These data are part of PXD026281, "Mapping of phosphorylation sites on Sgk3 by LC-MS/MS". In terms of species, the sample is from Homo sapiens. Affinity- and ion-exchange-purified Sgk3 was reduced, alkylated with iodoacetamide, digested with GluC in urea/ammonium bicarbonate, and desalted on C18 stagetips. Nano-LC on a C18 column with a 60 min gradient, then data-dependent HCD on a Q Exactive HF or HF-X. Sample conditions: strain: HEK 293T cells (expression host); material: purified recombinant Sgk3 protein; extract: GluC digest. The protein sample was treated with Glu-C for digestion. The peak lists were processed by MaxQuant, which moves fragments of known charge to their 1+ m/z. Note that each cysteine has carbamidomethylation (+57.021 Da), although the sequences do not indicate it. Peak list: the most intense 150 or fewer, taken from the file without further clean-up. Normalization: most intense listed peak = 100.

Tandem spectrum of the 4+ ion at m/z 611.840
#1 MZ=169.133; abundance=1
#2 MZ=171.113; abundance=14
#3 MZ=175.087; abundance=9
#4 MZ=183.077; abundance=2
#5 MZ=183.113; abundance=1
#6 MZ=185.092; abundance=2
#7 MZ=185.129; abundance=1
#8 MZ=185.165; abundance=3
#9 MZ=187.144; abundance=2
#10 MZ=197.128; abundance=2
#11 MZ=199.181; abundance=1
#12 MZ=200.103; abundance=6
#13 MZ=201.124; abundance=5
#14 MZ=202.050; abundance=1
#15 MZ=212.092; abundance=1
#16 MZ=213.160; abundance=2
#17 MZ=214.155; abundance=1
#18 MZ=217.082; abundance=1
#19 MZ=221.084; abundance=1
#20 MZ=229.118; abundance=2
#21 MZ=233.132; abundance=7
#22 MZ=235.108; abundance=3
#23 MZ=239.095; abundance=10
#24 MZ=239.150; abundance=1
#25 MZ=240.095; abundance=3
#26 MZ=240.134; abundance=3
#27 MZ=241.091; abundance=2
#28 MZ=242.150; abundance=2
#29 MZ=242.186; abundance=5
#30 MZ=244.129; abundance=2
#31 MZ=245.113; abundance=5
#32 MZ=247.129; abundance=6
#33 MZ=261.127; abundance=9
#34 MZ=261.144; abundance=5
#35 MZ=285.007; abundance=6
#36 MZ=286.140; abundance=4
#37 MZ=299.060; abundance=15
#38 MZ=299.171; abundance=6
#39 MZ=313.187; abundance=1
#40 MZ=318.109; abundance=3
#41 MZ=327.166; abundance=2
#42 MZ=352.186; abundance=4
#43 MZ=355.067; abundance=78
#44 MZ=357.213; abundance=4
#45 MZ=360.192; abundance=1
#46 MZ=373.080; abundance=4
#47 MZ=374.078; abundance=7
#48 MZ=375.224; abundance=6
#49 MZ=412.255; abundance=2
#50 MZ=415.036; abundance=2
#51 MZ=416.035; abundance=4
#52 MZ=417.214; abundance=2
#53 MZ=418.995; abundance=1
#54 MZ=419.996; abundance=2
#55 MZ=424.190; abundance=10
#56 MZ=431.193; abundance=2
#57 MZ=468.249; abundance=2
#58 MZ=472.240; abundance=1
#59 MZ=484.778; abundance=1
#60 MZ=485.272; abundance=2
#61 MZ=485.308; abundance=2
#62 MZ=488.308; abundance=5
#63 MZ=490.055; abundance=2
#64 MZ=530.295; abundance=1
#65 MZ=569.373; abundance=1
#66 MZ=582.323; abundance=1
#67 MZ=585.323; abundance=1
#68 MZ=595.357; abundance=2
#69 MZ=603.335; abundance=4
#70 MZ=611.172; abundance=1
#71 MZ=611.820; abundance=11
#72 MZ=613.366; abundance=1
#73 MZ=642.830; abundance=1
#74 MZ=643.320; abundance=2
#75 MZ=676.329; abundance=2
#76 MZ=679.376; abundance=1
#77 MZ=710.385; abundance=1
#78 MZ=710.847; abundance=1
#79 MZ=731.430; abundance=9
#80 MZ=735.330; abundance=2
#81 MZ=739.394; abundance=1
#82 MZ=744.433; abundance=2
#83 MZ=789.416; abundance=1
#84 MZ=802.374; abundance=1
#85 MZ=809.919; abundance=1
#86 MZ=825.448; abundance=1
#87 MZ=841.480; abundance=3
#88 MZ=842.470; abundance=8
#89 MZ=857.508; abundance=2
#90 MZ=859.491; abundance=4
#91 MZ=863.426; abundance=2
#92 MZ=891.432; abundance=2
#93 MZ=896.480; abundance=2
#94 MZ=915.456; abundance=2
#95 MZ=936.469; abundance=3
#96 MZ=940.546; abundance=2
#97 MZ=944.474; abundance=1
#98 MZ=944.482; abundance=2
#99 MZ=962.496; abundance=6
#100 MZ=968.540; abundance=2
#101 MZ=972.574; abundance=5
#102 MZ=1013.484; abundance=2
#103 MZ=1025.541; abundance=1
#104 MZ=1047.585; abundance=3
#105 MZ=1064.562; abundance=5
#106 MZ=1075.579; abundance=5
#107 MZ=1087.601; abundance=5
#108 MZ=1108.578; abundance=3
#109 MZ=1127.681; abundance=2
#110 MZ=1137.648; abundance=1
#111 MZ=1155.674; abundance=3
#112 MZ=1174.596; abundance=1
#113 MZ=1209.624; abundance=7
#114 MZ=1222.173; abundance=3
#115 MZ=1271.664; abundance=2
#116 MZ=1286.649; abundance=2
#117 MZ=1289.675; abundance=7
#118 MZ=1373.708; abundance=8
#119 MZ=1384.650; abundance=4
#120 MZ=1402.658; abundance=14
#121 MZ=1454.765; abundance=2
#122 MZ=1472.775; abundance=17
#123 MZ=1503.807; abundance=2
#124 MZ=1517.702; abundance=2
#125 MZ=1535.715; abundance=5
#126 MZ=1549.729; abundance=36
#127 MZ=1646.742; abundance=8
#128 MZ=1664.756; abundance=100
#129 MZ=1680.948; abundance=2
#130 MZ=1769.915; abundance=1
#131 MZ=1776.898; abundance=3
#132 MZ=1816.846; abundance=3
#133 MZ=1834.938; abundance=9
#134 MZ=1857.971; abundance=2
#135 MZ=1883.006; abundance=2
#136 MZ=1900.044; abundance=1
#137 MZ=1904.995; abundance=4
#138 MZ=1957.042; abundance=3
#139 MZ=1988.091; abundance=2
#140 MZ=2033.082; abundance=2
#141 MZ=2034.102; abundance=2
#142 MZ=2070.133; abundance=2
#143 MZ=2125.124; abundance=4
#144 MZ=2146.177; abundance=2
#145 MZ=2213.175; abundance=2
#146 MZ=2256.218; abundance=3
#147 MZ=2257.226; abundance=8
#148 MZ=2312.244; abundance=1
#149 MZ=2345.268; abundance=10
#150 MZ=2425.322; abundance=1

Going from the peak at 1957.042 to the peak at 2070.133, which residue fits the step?
Gap: 113.091 | Match: leucine or isoleucine (L/I) | Residue mass: 113.084

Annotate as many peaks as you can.
| m/z | ion |
|---|---|
| 247.129 | y2 +DL |
| 375.224 | y3 +K |
| 488.308 | y4 +L |
| 603.335 | y5 +D |
| 731.430 | y6 +K |
| 859.491 | y7 +Q |
| 972.574 | y8 +I |
| 1087.601 | y9 +D |
| 1289.675 | y10 +W[Oxidation] |
| 1503.807 | y12 +TL |
| 809.919 | y13^2+ +D |
| 1776.898 | y15 +SA |
| 1904.995 | y16 +K |
| 2033.082 | y17 +K |
| 2146.177 | y18 +L |
| 2345.268 | y20 +AQ |
| 171.113 | b2 +VA |
| 299.171 | b3 +Q |
| 412.255 | b4 +L |
| 1155.674 | b11 |
| 679.376 | b12^2+ +W[Oxidation] |
| 1472.775 | b13 +D |
| 1957.042 | b17 |
| 2070.133 | b18 +L |
| 229.118 | y2-18 |
| 357.213 | y3-18 |
| 585.323 | y5-18 |
| 841.480 | y7-18 |
| 842.470 | y7-17 |
| 1271.664 | y10-18 |
| 944.482 | y16-17^2+ |
| 2256.218 | y19-18 |
| 2257.226 | y19-17 |
| 1454.765 | b13-18 |
| 1127.681 | a11 |
| 313.187 | internal AQL |
| 417.214 | internal TLW[Oxidation] |
| 431.193 | internal LW[Oxidation]D |
| 472.240 | internal DLKD |
| 485.272 | internal DIQK |
| 485.308 | internal KDLK |
| 2034.102 | y17 13C |

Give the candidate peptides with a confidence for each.
VAQLKKSADTLW[Oxidation]DIQKDLKDL
Confidence: 90%

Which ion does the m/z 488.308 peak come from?
The ion y4 gives the peak at m/z 488.308; it corresponds to the last 4 residues (LKDL), charge 1+.